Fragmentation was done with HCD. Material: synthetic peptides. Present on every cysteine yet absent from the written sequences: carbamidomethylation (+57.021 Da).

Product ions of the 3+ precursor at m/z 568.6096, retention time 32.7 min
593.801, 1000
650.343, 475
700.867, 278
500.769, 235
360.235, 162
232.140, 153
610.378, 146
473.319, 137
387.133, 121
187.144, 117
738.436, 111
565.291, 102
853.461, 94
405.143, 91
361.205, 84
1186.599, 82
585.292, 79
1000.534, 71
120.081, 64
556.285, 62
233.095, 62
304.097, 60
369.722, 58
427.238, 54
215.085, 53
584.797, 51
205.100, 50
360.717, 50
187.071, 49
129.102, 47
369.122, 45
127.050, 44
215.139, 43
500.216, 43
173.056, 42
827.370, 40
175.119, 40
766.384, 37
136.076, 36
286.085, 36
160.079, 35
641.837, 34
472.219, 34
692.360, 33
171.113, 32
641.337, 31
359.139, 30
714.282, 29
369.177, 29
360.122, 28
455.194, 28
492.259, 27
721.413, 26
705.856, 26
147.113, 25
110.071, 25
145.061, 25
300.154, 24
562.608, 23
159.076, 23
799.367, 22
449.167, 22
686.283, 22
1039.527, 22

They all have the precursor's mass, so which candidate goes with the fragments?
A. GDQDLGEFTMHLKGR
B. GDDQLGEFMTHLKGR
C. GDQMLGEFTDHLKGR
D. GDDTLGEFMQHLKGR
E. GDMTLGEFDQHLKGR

Choose E, GDMTLGEFDQHLKGR.

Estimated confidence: very strong, 99%
Peak labels: 593.801 -> y10++, 650.343 -> y11++, 700.867 -> y12++, 500.769 -> y8++, 360.235 -> y3, 232.140 -> y2, 610.378 -> y5, 473.319 -> y4, 387.133 -> b4-H2O, 187.144 -> internal TL-CO, 738.436 -> y6, 565.291 -> y9++, 853.461 -> y7, 405.143 -> b4, 361.205 -> y6-NH3++, 1186.599 -> y10, 585.292 -> y10-NH3++, 1000.534 -> y8, 120.081 -> immonium F, 556.285 -> y9-H2O++, 233.095 -> internal MT, 304.097 -> b3, 369.722 -> y6++, 427.238 -> y7++, 215.085 -> internal MT-H2O, 584.797 -> y10-H2O++, 205.100 -> internal MT-CO, 187.071 -> internal GE, 215.139 -> internal TL, 500.216 -> b5-H2O, 173.056 -> b2, 175.119 -> y1, 766.384 -> y13++, 286.085 -> b3-H2O, 641.837 -> y11-H2O++ isotope, 692.360 -> y12-NH3++, 171.113 -> internal LG, 641.337 -> y11-H2O++, 492.259 -> y8-NH3++, 721.413 -> y6-NH3, 110.071 -> immonium H, 145.061 -> a2, 300.154 -> internal LGE, 562.608 -> parent-H2O+++, 159.076 -> internal GE-CO, 449.167 -> internal GEFD, 686.283 -> b7-H2O